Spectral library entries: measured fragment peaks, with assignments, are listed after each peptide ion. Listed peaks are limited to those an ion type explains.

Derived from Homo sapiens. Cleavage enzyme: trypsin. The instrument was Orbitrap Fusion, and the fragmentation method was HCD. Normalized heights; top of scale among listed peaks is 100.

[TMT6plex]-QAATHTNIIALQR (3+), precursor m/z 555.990
158.092[10] "y1-NH3"
175.118[37] "y1"
230.169[100] "cleaved tag"
286.151[14] "y2-NH3"
358.225[14] "b1"
369.706[21] "b5^2"
411.227[18] "b6-H2O^2"
416.257[9] "y3"
420.231[12] "b6^2"
429.266[21] "b2"
468.247[18] "b7-H2O^2"
468.746[18] "b7-NH3^2"
472.307[8] "a3"
477.255[13] "b7^2"
487.297[34] "y4"
500.301[33] "b3"
524.799[69] "b8-H2O^2"
533.794[12] "b8^2"
583.336[24] "b4-H2O"
600.379[45] "y5"
601.351[58] "b4"
713.464[18] "y6"
827.512[25] "y7"
928.554[18] "y8"
How sure: 99%

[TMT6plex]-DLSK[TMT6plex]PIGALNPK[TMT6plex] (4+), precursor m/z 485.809
230.169[47] "cleaved tag"
237.167[33] "y2^2"
268.166[6] "int. PIG"
339.201[5] "int. PIGA"
345.196[6] "b1"
376.275[38] "y1"
451.789[72] "b4^2"
471.306[5] "y7^2"
473.327[92] "y2"
500.313[6] "b5^2"
556.857[14] "b6^2"
570.343[26] "y3-NH3"
585.369[100] "b7^2"
620.884[69] "b8^2"
How sure: 99%

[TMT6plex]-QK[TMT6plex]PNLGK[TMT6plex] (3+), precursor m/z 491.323
230.170[100] "cleaved tag"
330.233[17] "a1"
376.273[16] "y1"
433.295[33] "y2"
463.794[17] "b4^2"
485.648[14] "parent-NH3^3"
520.335[9] "b5^2"
546.380[14] "y3"
548.852[7] "b6^2"
557.866[33] "y6^2"
687.494[6] "a2"
715.484[7] "b2"
757.477[66] "y5"
How sure: 95%

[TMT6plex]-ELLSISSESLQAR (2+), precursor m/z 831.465
158.092[15] "y1-NH3"
173.128[7] "int. LS-CO"
175.118[69] "y1"
201.123[9] "int. LS"
230.169[100] "cleaved tag"
246.156[6] "y2"
314.206[6] "int. LLS"
331.216[25] "a1"
359.212[69] "b1"
444.300[16] "a2"
472.296[48] "b2"
487.299[5] "y4"
557.385[7] "a3"
574.328[27] "y5"
585.379[32] "b3"
654.403[10] "b4-H2O"
672.411[30] "b4"
703.378[6] "y6"
767.491[8] "b5-H2O"
773.380[11] "y7-NH3"
785.499[15] "b5"
790.409[8] "y7"
822.464[9] "parent-H2O^2"
872.522[17] "b6"
877.435[21] "y8"
941.544[6] "b7-H2O"
959.556[6] "b7"
990.519[14] "y9"
1077.549[40] "y10"
1088.600[10] "b8"
1157.622[10] "b9-H2O"
1175.636[17] "b9"
1190.636[31] "y11"
1303.715[32] "y12"
How sure: 99%

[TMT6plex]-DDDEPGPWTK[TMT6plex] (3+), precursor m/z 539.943
159.091[11] "imm W"
230.169[100] "cleaved tag"
345.197[6] "b1"
376.275[55] "y1"
380.732[6] "y4^2"
459.309[4] "y2-H2O"
460.223[12] "b2"
477.322[82] "y2"
575.248[65] "b3"
663.400[28] "y3"
676.294[17] "a4"
686.284[6] "b4-H2O"
704.290[39] "b4"
760.448[8] "y4"
801.345[6] "b5"
817.478[7] "y5"
840.349[8] "b6-H2O"
858.364[23] "b6"
How sure: 99%

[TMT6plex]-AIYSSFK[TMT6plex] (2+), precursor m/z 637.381
120.081[6] "imm F"
136.076[8] "imm Y"
230.170[100] "cleaved tag"
273.210[14] "a1"
301.207[28] "b1"
376.275[25] "y1"
386.295[7] "a2"
414.291[18] "b2"
523.344[3] "y2"
577.353[9] "b3"
610.374[7] "y3"
664.385[7] "b4"
697.409[9] "y4"
751.416[4] "b5"
860.473[16] "y5"
How sure: 99%